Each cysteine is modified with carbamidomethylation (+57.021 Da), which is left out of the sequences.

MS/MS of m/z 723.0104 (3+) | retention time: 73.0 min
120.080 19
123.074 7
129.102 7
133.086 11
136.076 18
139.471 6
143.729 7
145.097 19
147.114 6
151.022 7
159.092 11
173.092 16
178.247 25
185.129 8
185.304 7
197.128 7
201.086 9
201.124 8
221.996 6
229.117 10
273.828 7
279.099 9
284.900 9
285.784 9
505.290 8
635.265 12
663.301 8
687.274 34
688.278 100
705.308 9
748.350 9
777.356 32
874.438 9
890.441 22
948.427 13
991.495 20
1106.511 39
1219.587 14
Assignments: 663.301 = y5 | 777.356 = y6 | 890.441 = y7 | 991.495 = y8 | 1106.511 = y9 | 1219.587 = y10 | 173.092 = b2 | 635.265 = b6 | 748.350 = b7 | 948.427 = b9 | 145.097 = a2 | 185.129 = internal AI | 201.086 = internal EA | 201.124 = internal LD-CO | 229.117 = internal LD | 120.080 = immonium F | 136.076 = immonium Y
Candidates:
* TAFDEAIAELDTLNEESYK[Label:13C(6)15N(2)] (99%)
Modifications: a heavy SILAC label on K19
Molecular formula: C88[13C]6H143N19[15N]2O37
Precursor error: -0.1 ppm
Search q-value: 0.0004
Taxon: Homo sapiens
Measured neutral mass: 2166.009 Da

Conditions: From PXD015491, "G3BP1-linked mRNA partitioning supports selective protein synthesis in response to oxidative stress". The analysed material came from Homo sapiens. Conditions of this sample: strain: PC-3; material: cells; extract: streptavidin pull-down of APEX-biotinylated proteins; silac mix: light empty-vector APEX control and heavy APEX-G3BP1. Digestion: trypsin. How were the spectra acquired? On Orbitrap Fusion Lumos, using HCD.